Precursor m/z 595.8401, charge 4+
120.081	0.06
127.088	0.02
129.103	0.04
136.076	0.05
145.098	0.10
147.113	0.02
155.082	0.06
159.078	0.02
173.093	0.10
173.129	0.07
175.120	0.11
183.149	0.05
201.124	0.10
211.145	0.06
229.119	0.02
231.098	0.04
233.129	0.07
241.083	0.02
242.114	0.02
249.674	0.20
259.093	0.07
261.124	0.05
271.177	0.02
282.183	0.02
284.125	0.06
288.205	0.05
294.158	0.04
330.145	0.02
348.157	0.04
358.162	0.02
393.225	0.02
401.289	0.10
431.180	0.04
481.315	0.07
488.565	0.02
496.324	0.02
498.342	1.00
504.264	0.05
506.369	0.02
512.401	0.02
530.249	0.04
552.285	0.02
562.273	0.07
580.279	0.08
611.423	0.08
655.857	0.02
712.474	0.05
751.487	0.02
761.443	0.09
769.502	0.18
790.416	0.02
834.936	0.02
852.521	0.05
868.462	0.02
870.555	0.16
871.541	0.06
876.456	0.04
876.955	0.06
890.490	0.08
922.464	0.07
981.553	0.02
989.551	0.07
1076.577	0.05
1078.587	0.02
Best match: ATEEVVGHVKPYSITGTLPLIR
Probability: 99%
Alternative assignments: none close
Molecular formula: C108H178N28O32
Intensity explained: 74%
Observed mass: 2379.331 Da
Interpreted peaks: 498.342 y4, 249.674 y4^2, 769.502 y7, 175.120 y1, 145.098 a2, 173.093 b2, 401.289 y3, 201.124 int(SI), 611.423 y5, 259.093 int(EE), 173.129 int(SI-CO), 922.464 b9, 481.315 y4-NH3, 233.129 int(PY-CO), 876.955 b17-NH3^2, 284.125 b3-H2O, 155.082 b2-H2O, 211.145 int(LP), 261.124 int(PY), 712.474 y6, 288.205 y2, 136.076 immonium Y, 183.149 int(LP-CO), 876.456 b17-H2O^2, 348.157 int(PYS), 231.098 int(TE), 431.180 b4, 530.249 b5, 294.158 int(VGH), 229.119 int(EV), 271.177 y2-NH3, 358.162 int(EEV), 751.487 y7-H2O, 834.936 b16^2, 393.225 int(VVGH), 330.145 int(PYS-H2O), 159.078 int(TG), 241.083 int(EE-H2O)

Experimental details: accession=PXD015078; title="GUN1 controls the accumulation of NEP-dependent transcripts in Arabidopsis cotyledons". Derived from Arabidopsis thaliana. Conditions of this sample: strain: Col-0; genotype: wild type; material: seedlings (cotyledons); treatment: lincomycin; time: 6 days after sowing; extract: soluble protein fraction. Protein digestion was performed with trypsin. Recorded on Q Exactive.